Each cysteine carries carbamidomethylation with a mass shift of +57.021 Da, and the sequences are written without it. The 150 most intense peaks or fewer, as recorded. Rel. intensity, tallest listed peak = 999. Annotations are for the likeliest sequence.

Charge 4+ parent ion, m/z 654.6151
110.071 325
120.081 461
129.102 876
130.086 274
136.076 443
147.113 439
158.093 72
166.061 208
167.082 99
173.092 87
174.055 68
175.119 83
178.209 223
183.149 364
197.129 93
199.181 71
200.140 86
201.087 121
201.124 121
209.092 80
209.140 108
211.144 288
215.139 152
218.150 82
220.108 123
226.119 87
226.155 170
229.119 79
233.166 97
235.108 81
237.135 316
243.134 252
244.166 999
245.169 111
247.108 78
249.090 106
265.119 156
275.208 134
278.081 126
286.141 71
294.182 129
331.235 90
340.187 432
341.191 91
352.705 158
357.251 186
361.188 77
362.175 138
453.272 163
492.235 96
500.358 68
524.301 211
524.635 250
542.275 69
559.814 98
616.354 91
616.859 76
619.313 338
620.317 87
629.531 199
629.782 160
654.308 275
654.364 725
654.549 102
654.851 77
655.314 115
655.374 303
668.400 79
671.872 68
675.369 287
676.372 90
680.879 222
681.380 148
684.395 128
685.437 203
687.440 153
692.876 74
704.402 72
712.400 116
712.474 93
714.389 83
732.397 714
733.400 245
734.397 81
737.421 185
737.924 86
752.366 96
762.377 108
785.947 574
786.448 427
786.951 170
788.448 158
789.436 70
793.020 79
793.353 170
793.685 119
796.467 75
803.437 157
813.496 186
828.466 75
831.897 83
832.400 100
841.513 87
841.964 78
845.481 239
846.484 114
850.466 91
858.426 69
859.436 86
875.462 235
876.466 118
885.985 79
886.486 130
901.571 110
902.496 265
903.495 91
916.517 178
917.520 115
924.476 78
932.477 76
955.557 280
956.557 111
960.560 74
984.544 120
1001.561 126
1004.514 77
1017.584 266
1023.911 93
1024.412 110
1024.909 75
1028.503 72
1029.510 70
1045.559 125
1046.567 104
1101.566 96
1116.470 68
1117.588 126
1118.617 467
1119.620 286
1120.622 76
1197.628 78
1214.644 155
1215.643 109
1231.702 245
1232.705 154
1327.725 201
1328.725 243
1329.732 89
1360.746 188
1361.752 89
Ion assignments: y1-H2O (129.102), y1-NH3 (130.086), Y immonium (136.076), y1 (147.113), y2-H2O (226.155), y2 (244.166), y2 13C (245.169), b2 (249.090), int(EPL) (340.187), int(EPL) 13C (341.191), y3 (357.251), b3 (362.175), int(PLEI) (453.272), y13+++ (524.301), y13+++ 13C (524.635), y9++ (559.814), y10++ (616.354), y10++ 13C (616.859), b5 (619.313), b5 13C (620.317), b6-CH4SO (668.400), y11-H2O++ (671.872), y11++ (680.879), y11++ 13C (681.380), b12++ (692.876), a6 (704.402), y6 (712.474), b6-H2O (714.389), b6 (732.397), b6 13C (733.400), b6 13C2 (734.397), y12++ (737.421), y12++ 13C (737.924), y13++ (785.947), y13++ 13C (786.448), y13++ 13C2 (786.951), y7 (841.513), b7 (845.481), b7 13C (846.484), y14++ (850.466), y15++ (885.985), y15++ 13C (886.486), b8 (916.517), b8 13C (917.520), y8 (955.557), y8 13C (956.557), b9 (1045.559), b9 13C (1046.567), y9 (1118.617), y9 13C (1119.620), y9 13C2 (1120.622), y10 (1231.702), y10 13C (1232.705), y11 (1360.746), y11 13C (1361.752)
Interpretation: M(ox)TIKEIIAEPLEIYNENKILPK (99%)
Mods: oxidation on M1; Error: +0.8 ppm; Precursor neutral mass: 2614.431 Da; Stretches of unproven order: M1-T2, K4-E5, N17-I19

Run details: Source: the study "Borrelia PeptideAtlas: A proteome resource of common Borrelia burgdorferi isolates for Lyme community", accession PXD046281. Organism: Borreliella burgdorferi. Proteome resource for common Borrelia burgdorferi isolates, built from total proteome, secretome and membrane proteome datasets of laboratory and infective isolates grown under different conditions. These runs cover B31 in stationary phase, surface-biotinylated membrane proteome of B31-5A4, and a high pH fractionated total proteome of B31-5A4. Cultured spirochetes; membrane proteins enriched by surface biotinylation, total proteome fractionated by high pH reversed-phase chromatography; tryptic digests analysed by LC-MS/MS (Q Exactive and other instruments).